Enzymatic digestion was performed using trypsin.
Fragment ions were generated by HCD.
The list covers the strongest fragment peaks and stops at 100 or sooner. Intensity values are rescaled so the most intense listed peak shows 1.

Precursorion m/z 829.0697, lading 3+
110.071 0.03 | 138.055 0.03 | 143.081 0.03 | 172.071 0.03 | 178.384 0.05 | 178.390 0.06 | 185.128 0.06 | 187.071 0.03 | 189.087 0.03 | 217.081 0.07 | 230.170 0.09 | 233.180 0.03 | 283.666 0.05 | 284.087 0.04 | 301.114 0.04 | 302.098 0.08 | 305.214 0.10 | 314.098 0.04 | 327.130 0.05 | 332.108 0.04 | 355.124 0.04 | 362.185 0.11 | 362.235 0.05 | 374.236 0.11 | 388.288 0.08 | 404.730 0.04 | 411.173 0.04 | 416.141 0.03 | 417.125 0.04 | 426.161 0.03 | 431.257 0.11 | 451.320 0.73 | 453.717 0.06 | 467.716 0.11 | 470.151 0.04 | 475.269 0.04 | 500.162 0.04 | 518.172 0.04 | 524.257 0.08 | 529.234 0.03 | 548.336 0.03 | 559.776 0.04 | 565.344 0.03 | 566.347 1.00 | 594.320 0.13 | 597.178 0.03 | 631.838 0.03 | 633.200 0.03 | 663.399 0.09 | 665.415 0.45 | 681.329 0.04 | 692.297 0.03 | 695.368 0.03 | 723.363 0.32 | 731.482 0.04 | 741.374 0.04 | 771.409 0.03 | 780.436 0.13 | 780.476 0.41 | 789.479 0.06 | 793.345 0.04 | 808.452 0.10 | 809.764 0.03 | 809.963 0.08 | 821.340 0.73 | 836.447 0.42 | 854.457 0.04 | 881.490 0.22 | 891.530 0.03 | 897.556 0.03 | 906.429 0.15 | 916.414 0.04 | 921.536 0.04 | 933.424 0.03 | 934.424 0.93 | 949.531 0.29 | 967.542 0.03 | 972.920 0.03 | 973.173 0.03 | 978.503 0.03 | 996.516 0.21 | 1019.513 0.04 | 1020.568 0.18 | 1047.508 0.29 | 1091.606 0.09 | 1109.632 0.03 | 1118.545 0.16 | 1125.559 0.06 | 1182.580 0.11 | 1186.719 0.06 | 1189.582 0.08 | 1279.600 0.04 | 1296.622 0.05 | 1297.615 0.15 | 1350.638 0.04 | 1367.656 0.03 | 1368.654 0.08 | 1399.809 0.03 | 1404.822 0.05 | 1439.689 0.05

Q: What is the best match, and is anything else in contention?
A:
1. [TMTpro]-GS[Phospho]YEIIAANGEDTDVDK[TMTpro], high

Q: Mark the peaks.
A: y1+ at 451.320; y2+ at 566.347; y3+ at 665.415; y4+ at 780.436; y5+ at 881.490; y6+ at 996.516; y7+ at 1125.559; y8+ at 1182.580; y9+ at 1296.622; y10+ at 1367.656; b1+ at 362.235; b2+ at 529.234; b3+ at 692.297; b4+ at 821.340; b5+ at 934.424; b6+ at 1047.508; b7+ at 1118.545; b8+ at 1189.582; y2-H2O+ at 548.336; y6-H2O+ at 978.503; y9-NH3+ at 1279.600; y10-NH3+ at 1350.638; b2-H3PO4+ at 431.257; b3-H3PO4+ at 594.320; b4-H3PO4+ at 723.363; b5-H3PO4+ at 836.447; b5-H2O+ at 916.414; b6-H3PO4+ at 949.531; b7-H3PO4+ at 1020.568; b8-H3PO4+ at 1091.606; a4+ at 793.345; a5+ at 906.429; a6+ at 1019.513; int(AA) at 143.081; int(NG) at 172.071; int(IA) at 185.128; int(GE) at 187.071; int(DT-CO) at 189.087; int(DT) at 217.081; int(GED-H2O) at 284.087; int(NGE) at 301.114; int(GED) at 302.098; int(DTD-H2O) at 314.098; int(DTD) at 332.108; int(NGED) at 416.141; whole tag at 305.214

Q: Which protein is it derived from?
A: Coagulation factor V (F5, O88783), residues 934 to 950.

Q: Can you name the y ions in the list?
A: y1, y2, y3, y4, y5, y6, y7, y8, y9 and y10.

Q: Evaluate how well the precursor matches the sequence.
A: The expected m/z is 829.0712, making the error -1.8 ppm.

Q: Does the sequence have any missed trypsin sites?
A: It has none.